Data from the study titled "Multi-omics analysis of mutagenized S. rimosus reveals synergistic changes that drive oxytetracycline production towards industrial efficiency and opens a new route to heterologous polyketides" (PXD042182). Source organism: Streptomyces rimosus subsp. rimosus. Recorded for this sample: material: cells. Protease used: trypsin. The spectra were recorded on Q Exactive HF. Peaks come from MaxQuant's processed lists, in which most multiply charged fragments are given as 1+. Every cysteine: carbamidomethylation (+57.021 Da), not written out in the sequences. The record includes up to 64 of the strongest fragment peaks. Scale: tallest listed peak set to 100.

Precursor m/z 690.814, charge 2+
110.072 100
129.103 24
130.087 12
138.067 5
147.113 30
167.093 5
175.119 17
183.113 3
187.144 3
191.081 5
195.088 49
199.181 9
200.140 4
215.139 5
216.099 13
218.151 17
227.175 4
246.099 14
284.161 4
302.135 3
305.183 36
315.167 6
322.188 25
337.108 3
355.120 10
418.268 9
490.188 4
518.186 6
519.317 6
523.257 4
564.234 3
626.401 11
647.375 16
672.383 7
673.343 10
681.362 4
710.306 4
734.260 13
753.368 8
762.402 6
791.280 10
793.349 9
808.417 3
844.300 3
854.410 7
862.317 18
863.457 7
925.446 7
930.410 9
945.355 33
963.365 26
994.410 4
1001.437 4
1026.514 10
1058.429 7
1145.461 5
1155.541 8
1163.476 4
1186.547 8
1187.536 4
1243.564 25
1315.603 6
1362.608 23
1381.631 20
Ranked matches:
#1 HGCYTDGATISAK, probability 0.99
Modifications: only the fixed ones; Formula: C57H89N17O21S; Intensity explained: 65%; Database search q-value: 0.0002; From protein: Geranyl diphosphate 2-C-methyltransferase (SRIMR7_02530, A0ABY3YTA6); Residues: 116-128; Precursor neutral mass: 1379.613 Da; Stretches of unproven order: none
Peak labels:
110.072 100 H immonium
129.103 24 y1-H2O
130.087 12 y1-NH3
138.067 5 none
147.113 30 y1
167.093 5 a2
175.119 17 none
183.113 3 none
187.144 3 int TI-CO
191.081 5 none
195.088 49 b2
199.181 9 none
200.140 4 y2-H2O
215.139 5 int TI
216.099 13 none
218.151 17 y2
227.175 4 none
246.099 14 none
284.161 4 none
302.135 3 none
305.183 36 y3
315.167 6 none
322.188 25 none
337.108 3 b3-H2O
355.120 10 b3
418.268 9 y4
490.188 4 a4
518.186 6 b4
519.317 6 y5
523.257 4 none
564.234 3 none
626.401 11 none
647.375 16 y7
672.383 7 none
673.343 10 none
681.362 4 none
710.306 4 none
734.260 13 b6
753.368 8 none
762.402 6 y8
791.280 10 b7
793.349 9 none
808.417 3 none
844.300 3 b8-H2O
854.410 7 none
862.317 18 b8
863.457 7 y9
925.446 7 none
930.410 9 none
945.355 33 b9-H2O
963.365 26 b9
994.410 4 none
1001.437 4 none
1026.514 10 y10
1058.429 7 none
1145.461 5 none
1155.541 8 none
1163.476 4 b11
1186.547 8 y11
1187.536 4 none
1243.564 25 y12
1315.603 6 none
1362.608 23 none
1381.631 20 none